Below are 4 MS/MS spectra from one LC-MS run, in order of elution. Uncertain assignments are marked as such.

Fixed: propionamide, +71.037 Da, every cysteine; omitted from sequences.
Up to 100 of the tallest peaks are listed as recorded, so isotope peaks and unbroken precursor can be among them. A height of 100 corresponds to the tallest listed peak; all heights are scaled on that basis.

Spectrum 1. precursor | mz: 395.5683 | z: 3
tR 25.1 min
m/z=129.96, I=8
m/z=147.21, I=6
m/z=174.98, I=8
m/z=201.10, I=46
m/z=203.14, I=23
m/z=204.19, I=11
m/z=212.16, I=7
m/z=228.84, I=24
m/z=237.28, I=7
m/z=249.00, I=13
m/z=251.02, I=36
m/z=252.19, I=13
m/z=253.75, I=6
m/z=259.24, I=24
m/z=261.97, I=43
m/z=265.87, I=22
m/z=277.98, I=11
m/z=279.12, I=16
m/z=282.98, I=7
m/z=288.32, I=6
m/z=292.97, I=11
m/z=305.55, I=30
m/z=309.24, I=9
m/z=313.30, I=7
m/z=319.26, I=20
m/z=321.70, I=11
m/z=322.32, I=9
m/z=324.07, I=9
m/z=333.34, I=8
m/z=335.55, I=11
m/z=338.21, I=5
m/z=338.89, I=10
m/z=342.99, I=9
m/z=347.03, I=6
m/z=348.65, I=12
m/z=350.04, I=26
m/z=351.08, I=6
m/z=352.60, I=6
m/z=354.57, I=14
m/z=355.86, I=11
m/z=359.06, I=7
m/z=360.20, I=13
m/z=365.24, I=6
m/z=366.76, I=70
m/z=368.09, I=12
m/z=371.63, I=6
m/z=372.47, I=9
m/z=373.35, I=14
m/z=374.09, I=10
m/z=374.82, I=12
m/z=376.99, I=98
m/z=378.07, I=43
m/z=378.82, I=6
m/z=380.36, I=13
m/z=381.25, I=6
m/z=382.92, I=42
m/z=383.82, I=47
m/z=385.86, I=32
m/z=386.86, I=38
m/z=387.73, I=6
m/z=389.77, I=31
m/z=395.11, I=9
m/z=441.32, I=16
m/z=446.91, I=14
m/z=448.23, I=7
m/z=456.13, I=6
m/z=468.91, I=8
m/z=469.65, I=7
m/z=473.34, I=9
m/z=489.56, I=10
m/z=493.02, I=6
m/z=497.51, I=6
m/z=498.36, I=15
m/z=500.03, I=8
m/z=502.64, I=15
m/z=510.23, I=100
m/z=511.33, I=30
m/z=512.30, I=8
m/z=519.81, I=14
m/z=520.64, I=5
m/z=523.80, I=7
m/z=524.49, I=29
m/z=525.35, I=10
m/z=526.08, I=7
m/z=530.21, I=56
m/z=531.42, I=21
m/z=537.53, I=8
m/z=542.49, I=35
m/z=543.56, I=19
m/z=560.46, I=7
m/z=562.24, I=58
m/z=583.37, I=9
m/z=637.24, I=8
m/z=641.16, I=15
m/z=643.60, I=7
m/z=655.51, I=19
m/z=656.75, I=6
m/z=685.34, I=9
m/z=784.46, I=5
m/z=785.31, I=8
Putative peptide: RGVAGTIFVHK
Reliability: 70%
Other possibilities: none in contention
Peak assignments: 382.92 (y3) | 530.21 (y4) | 322.32 (y5++) | 372.47 (y6++) | 519.81 (b10++) | 129.96 (y1-NH3) | 389.77 (prec-H2O+++)

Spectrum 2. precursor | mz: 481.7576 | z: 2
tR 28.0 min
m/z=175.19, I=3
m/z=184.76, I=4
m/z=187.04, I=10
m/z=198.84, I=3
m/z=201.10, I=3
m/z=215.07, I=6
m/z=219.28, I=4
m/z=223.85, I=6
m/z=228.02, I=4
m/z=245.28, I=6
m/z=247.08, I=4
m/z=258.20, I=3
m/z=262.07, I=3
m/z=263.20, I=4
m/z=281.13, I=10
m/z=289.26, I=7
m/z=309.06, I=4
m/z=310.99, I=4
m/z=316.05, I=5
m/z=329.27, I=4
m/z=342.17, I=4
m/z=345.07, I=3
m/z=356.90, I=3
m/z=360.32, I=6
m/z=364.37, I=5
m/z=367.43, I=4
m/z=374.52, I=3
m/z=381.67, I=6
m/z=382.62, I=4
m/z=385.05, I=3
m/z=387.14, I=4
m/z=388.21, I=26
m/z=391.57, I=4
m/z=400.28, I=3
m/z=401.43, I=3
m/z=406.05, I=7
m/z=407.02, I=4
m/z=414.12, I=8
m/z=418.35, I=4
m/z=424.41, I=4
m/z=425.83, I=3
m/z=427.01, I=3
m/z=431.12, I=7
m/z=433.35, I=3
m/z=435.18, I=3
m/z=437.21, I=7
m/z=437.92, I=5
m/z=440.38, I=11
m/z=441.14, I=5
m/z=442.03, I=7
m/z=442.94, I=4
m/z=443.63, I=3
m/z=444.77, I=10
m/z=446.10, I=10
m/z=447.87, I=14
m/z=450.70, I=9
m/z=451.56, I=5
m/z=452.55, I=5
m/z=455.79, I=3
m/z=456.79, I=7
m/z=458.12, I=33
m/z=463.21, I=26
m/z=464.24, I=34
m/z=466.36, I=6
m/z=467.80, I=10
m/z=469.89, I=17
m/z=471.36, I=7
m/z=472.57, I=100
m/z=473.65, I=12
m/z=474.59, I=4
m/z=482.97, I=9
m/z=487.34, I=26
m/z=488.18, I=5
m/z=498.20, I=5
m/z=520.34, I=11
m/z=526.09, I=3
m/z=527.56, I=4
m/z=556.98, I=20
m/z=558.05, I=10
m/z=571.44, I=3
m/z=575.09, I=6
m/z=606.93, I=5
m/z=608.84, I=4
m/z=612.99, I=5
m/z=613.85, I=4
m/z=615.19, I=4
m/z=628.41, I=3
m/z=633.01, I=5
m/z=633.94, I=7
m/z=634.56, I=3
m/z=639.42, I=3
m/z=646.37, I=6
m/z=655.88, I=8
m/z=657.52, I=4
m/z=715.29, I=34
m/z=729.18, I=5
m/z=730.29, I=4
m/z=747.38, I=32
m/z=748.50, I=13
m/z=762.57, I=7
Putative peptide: none found

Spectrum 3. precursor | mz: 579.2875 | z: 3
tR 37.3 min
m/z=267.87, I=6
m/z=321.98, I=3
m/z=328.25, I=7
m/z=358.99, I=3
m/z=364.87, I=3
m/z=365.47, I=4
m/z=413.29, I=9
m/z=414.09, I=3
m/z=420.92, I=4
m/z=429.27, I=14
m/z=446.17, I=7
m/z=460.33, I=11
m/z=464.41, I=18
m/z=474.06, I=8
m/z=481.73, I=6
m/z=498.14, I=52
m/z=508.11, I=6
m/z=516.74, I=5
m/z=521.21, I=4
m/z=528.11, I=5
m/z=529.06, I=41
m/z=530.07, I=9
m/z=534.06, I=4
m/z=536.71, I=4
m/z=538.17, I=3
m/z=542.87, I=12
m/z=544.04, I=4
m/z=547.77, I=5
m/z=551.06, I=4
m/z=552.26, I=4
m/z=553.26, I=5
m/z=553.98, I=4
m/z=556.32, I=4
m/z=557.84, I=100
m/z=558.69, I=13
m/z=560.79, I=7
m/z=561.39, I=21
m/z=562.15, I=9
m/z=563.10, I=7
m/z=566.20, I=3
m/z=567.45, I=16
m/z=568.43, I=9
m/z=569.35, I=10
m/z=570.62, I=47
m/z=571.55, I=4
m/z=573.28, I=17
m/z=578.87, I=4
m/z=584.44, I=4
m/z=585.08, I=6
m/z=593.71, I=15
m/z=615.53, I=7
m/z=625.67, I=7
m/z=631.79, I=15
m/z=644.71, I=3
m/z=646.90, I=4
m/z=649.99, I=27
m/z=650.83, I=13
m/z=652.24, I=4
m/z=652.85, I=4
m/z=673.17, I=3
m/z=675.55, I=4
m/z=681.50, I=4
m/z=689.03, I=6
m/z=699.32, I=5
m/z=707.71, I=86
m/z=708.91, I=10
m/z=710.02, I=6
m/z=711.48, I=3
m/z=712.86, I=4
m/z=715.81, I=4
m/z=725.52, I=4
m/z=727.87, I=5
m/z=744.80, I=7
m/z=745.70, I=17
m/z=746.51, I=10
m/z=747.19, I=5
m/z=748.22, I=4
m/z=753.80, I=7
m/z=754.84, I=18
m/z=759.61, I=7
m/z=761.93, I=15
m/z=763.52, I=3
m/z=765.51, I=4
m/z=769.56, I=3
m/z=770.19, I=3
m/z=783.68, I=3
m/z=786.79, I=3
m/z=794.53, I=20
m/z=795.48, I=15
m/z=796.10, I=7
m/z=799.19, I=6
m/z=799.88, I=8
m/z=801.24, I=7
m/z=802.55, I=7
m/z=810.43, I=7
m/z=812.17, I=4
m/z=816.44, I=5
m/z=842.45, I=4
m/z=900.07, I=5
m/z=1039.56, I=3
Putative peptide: unknown

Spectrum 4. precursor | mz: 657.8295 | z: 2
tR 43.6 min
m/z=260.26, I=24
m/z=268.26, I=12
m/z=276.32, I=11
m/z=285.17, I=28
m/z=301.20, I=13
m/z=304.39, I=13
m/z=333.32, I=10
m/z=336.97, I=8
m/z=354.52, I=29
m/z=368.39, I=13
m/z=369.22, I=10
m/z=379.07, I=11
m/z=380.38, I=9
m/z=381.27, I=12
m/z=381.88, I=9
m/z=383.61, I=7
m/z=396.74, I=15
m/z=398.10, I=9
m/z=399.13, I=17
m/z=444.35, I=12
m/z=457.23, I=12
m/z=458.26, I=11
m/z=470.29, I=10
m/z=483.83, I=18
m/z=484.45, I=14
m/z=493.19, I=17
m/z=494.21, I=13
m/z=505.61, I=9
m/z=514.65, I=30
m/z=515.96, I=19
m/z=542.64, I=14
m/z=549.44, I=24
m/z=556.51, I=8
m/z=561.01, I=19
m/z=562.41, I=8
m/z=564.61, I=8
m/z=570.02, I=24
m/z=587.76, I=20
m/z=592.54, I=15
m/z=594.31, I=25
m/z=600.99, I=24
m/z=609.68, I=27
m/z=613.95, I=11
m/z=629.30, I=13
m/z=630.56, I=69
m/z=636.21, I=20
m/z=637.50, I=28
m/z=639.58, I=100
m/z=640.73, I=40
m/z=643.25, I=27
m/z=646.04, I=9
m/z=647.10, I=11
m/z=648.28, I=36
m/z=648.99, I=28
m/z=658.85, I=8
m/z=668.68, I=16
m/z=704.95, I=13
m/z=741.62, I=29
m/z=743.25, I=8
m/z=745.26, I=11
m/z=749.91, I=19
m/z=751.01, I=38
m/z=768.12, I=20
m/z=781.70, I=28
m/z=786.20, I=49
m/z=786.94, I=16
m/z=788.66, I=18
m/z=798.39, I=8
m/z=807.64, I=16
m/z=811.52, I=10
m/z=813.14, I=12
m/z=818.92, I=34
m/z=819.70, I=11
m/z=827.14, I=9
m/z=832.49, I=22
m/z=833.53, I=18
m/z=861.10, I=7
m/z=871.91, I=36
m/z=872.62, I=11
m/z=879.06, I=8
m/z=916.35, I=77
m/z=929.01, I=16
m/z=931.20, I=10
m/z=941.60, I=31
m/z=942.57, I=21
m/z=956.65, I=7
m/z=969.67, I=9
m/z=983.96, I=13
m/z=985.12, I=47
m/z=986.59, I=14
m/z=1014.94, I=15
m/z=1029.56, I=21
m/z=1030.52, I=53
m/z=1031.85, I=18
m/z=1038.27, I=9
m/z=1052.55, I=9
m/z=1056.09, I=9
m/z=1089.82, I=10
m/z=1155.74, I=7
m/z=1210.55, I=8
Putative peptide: NGINPDTDVELK
Reliability: 60%
Other possibilities: none in contention
Peak assignments: 260.26 (y2) | 916.35 (y8) | 1030.52 (y9) | 515.96 (y9++) | 600.99 (y11++) | 285.17 (b3) | 399.13 (b4) | 268.26 (b3-NH3) | 381.27 (b4-H2O) | 594.31 (b6-NH3) | 648.99 (prec-H2O++)

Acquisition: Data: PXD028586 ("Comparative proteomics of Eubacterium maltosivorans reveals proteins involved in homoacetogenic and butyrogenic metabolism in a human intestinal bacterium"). This sample is of Eubacterium maltosivorans origin. Eubacterium maltosivorans, a human intestinal acetogen, was grown on lactate plus acetate, on H2/CO2, or on glucose to find proteins involved in lactate use and in the Wood-Ljungdahl pathway. Cell proteomes from each growth condition (three biological replicates each) were compared. Proteins were digested with trypsin. MS instrument: LTQ Orbitrap | fragmentation: CID. Fragments were measured at unit resolution, so match them within 0.5 m/z.